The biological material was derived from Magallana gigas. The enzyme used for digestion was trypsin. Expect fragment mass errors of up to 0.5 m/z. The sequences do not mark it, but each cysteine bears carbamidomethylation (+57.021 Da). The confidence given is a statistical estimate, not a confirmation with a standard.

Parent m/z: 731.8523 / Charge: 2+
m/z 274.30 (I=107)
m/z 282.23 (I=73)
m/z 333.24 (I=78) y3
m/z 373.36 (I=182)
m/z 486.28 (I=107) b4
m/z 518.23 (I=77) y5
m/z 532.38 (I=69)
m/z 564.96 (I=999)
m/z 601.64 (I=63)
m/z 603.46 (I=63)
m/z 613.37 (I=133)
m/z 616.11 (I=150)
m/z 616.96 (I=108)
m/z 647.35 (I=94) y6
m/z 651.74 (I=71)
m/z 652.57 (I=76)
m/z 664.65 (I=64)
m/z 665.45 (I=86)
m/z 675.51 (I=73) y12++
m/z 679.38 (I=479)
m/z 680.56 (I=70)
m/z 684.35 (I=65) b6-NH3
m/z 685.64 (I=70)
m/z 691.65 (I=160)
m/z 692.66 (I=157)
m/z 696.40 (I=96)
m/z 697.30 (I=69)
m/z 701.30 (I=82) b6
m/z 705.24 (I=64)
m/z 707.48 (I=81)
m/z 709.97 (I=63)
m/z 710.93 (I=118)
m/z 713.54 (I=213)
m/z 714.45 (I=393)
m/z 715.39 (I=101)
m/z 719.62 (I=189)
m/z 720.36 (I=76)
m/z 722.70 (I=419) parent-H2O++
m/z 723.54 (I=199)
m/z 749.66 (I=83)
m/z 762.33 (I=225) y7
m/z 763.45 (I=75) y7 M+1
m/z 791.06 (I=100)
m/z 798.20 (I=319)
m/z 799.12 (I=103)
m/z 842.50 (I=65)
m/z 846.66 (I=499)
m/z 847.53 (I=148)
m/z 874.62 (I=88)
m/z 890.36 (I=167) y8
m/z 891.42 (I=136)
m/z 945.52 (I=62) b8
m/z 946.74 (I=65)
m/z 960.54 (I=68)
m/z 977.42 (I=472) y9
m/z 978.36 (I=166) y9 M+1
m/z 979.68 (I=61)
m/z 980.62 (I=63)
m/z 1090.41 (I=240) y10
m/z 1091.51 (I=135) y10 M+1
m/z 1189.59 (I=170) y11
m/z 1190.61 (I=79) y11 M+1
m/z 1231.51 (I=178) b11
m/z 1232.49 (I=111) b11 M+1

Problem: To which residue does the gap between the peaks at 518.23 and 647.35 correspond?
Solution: A residue mass of 129.04, that of glutamate (E), matches the observed gap of 129.12.

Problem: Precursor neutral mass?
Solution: Applying (m/z − 1.00728) × 2 yields 1461.690 Da.

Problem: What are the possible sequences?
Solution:
1) LCVLSQDENATGR [high, 99%]

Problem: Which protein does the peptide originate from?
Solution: AH domain-containing protein (A0A8W8L383), residues 84 to 96; the same sequence is also encoded elsewhere (other genes: 1).

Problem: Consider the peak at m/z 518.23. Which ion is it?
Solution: For m/z 518.23, the assignment is y5: the last 5 residues (NATGR), charge 1+.

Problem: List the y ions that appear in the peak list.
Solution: y3, y5, y6, y7, y8, y9, y10, y11 and y12.

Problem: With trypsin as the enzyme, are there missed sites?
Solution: None.